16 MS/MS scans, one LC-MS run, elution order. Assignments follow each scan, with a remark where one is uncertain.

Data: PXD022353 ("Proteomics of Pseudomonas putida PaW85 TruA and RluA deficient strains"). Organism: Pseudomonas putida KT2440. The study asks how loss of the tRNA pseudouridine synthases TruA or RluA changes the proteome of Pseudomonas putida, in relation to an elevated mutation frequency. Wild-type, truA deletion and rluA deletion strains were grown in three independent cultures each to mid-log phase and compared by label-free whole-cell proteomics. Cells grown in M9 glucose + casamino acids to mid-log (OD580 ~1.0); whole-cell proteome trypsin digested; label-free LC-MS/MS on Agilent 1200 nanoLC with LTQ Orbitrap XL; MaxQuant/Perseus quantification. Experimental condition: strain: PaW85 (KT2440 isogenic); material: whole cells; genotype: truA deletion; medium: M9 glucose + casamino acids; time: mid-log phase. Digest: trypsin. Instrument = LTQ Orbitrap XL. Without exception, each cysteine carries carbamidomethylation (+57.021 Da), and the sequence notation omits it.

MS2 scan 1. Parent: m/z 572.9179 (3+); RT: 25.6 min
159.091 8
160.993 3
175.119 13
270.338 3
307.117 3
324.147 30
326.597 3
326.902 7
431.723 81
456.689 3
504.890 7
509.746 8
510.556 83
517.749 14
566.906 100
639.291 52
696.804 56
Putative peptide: WHDQDGDHQHRER with an M+1 precursor (confidence 0.90)
Interpreted peaks:
566.906,precursor-NH3+++
510.556,y(12)+++
431.723,y(6)++
696.804,y(11)++
639.291,y(10)++
324.147,b(2)
517.749,y(8)++
175.119,y(1)
159.091,imm(W)

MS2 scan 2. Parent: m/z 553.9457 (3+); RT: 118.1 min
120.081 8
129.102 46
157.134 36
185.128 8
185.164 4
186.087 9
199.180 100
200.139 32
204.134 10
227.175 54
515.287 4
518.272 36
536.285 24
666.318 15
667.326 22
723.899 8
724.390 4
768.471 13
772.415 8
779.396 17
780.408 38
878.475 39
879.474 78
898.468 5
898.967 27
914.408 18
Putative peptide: KAFGQSIFDFQNTR with an M+1 precursor (confidence 0.40)
Interpreted peaks:
879.474,b(8)
518.272,y(4)
200.139,b(2)
120.081,imm(F)

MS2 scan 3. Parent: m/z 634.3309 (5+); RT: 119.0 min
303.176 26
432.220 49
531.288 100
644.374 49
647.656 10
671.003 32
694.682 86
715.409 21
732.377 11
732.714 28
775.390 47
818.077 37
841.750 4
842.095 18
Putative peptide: LGIKPEAREEHADEVHQAAIEQALVEQR with an M+1 precursor (confidence 0.90)
Interpreted peaks:
531.288,y(4)
694.682,b(19)+++
432.220,y(3)
644.374,y(5)
775.390,b(21)+++
818.077,b(22)+++
671.003,b(18)+++
732.714,b(20)+++ 13C
303.176,y(2)
715.409,y(6)
732.377,b(20)+++
841.750,b(23)+++

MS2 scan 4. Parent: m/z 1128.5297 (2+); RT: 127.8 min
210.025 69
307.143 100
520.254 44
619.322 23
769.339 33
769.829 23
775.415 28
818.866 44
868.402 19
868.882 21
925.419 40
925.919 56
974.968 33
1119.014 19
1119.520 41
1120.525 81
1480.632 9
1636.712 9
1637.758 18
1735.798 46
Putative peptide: RSPTFTHGSCYWGVVNVCK with an M+1 precursor (confidence 0.90)
Interpreted peaks:
307.143,y(2)
925.919,b(16)++ 13C
1735.798,b(15)
520.254,y(4)
818.866,b(14)++
1119.520,precursor-NH3++
925.419,b(16)++
974.968,b(17)++
769.339,b(13)++
775.415,y(7)
619.322,y(5)
868.402,b(15)++
1119.014,precursor-H2O++
1636.712,b(14)
1480.632,b(12)

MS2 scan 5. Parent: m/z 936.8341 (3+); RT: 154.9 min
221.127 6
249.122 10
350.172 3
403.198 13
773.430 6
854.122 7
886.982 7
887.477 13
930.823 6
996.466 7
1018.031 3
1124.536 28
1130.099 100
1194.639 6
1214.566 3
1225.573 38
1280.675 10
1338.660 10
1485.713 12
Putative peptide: TFTAKPETVKREWFVVDAAGQTLGR with an M+1 precursor (confidence 0.60)
Interpreted peaks:
1130.099,y(20)++
403.198,b(4)-H2O
249.122,b(2)
930.823,precursor-NH3+++
221.127,a(2)
773.430,y(8)
350.172,b(3)
1018.031,b(17)++

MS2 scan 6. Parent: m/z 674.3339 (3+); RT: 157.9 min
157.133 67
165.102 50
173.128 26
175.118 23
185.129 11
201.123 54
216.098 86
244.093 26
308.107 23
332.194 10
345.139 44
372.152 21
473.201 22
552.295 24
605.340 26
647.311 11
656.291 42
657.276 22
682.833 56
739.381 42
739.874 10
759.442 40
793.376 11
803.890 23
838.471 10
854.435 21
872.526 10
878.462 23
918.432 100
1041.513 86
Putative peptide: ALNDELAMAQESLDTSRR with an M+1 precursor (confidence 0.90)
Interpreted peaks:
918.432,y(16)++
157.133,a(2)
682.833,y(12)++
345.139,internal-QES
739.381,y(13)++
803.890,y(14)++
175.118,y(1)
185.129,b(2)
647.311,y(11)++

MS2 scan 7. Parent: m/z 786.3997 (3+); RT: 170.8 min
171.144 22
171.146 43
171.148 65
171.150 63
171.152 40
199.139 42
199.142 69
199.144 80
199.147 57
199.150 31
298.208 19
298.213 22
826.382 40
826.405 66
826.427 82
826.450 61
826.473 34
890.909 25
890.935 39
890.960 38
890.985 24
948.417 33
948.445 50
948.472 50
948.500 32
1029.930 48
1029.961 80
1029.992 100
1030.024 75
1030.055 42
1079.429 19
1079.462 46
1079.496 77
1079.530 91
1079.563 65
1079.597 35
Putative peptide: VVVYDEPGTTRDSIYIPFER with an M+1 precursor (confidence 0.90)
Interpreted peaks:
1029.992,y(17)++
1079.530,y(18)++
826.427,y(14)++
199.144,b(2)
171.150,a(2)
298.213,b(3)

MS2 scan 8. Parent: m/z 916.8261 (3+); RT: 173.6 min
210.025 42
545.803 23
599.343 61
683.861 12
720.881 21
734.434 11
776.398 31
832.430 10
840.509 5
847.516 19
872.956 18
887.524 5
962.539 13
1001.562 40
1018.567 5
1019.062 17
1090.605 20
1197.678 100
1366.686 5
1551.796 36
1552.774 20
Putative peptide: RLHLVDLN[+0.9840]GAFEGQPVNGEVVTAIAK (confidence 0.90)
Interpreted peaks:
1197.678,y(12)
599.343,y(12)++
1001.562,y(10)
1551.796,b(14)
776.398,b(14)++
545.803,b(10)++
1090.605,b(10)
847.516,b(7)
962.539,b(8)
683.861,b(12)++
734.434,b(6)
887.524,y(9)
1366.686,b(12)

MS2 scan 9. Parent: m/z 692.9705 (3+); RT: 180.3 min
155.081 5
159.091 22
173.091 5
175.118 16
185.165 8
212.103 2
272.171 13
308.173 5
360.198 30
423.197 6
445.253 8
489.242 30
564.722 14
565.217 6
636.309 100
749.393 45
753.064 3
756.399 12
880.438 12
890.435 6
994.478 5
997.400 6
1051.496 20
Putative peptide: EAPGGPNCGWGNMLFEGQR (confidence 0.90)
Interpreted peaks:
636.309,y(5)
749.393,y(6)
360.198,y(3)
489.242,y(4)
159.091,imm(W)
1051.496,y(9)
175.118,y(1)
880.438,y(7)
423.197,internal-PGGPN
155.081,internal-PG
173.091,a(2)
994.478,y(8)
212.103,internal-PN

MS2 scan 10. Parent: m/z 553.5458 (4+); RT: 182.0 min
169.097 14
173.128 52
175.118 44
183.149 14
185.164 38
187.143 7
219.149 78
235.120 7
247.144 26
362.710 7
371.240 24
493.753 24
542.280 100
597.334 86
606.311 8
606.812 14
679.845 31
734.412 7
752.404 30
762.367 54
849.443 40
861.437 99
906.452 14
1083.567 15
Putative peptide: VAFHSPLVFGAPHDALVFER with an M+2 precursor (confidence 0.90)
Interpreted peaks:
542.280,b(5)
175.118,y(1)
849.443,y(7)
679.845,y(12)++
752.404,b(7)
493.753,y(8)++
1083.567,y(9)
606.812,y(11)++ 13C
606.311,y(11)++
734.412,y(6)

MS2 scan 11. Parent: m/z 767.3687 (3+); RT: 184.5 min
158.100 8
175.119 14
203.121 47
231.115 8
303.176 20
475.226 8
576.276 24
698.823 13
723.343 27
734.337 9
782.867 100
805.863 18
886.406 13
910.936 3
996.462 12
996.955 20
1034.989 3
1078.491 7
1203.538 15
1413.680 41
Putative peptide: MVDTYFKPLPGYYFTGDGAR with an M+2 precursor (confidence 0.90)
Interpreted peaks:
203.121,a(2)
1413.680,y(13)
723.343,y(7)
576.276,y(6)
303.176,y(3)
1203.538,y(11)
175.119,y(1)
886.406,y(8)
231.115,b(2)
475.226,y(5)

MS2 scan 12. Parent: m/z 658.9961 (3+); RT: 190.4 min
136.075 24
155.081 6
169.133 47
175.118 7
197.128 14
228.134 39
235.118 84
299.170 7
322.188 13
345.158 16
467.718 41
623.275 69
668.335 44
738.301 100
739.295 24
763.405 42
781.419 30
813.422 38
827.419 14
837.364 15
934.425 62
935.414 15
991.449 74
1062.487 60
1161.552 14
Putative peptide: GGLAAVCLAVAGPVDGDEFR with an M+1 precursor (confidence 0.99)
Interpreted peaks:
738.301,y(6)
991.449,y(9)
623.275,y(5)
934.425,y(8)
1062.487,y(10)
169.133,internal-PV-CO
467.718,y(8)++
228.134,b(3)
813.422,b(9)
345.158,internal-CLA
837.364,y(7)
1161.552,y(11)
197.128,internal-PV
322.188,y(2)
175.118,y(1)
299.170,b(4)
155.081,internal-GP

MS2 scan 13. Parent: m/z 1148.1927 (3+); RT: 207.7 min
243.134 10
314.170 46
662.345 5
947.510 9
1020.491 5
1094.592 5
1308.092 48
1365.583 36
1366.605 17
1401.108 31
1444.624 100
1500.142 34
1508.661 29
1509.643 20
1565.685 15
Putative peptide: ELALQSAN[+0.9840]GSNSDDDRASMQQEFTALSGELTR (confidence 0.90)
Interpreted peaks:
1444.624,y(27)++
1308.092,y(24)++
314.170,b(3)
1365.583,y(25)++
1500.142,y(28)-NH3++
1401.108,y(26)++
1508.661,y(28)++
243.134,b(2)
947.510,y(9)
662.345,y(6)
1020.491,y(18)++
1094.592,y(10)

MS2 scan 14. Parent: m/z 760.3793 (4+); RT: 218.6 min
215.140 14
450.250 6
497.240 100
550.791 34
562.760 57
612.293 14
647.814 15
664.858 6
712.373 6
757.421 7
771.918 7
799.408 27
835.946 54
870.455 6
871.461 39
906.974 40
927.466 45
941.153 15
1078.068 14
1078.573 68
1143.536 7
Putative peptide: QAIIGSTCHASLELAAQAASEGASYVAFGR with an M+2 precursor (confidence 0.60)
Interpreted peaks:
927.466,y(9)
871.461,y(8) 13C
799.408,y(7)
1143.536,y(11)
712.373,y(6)
870.455,y(8)
450.250,y(4)

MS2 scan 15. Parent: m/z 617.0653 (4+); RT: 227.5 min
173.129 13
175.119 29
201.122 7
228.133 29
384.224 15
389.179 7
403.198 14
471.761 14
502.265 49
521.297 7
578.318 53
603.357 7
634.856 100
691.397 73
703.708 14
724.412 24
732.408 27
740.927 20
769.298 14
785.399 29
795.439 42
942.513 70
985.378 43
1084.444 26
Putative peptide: HVN[+0.9840]TNSDSEVLLNVFAHELAVR (confidence 0.40) / HVNTN[+0.9840]SDSEVLLNVFAHELAVR (confidence 0.40)
The doubt is over which residue is modified.
Interpreted peaks (top candidate):
634.856,y(11)++
691.397,y(12)++
942.513,y(8)
578.318,y(10)++
985.378,b(9)
795.439,y(7)
228.133,internal-LN
175.119,y(1)
732.408,y(13)-NH3++
1084.444,b(10)
724.412,y(6)
740.927,y(13)++
769.298,b(7)
471.761,y(8)++
521.297,y(9)++

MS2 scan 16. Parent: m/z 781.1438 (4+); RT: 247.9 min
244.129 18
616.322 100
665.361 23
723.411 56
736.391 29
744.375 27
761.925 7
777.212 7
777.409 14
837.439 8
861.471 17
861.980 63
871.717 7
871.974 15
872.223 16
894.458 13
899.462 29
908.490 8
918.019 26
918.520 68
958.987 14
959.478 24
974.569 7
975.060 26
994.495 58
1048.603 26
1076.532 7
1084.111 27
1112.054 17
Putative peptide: LMTRVDMLDRESLINEAYAYAVDLYR with an M+1 precursor (confidence 0.90)
Interpreted peaks:
616.322,b(10)++
994.495,b(17)++
899.462,y(7)
736.391,y(6)
959.478,y(24)+++
665.361,y(5)
958.987,b(16)++
894.458,b(15)++
837.439,b(14)++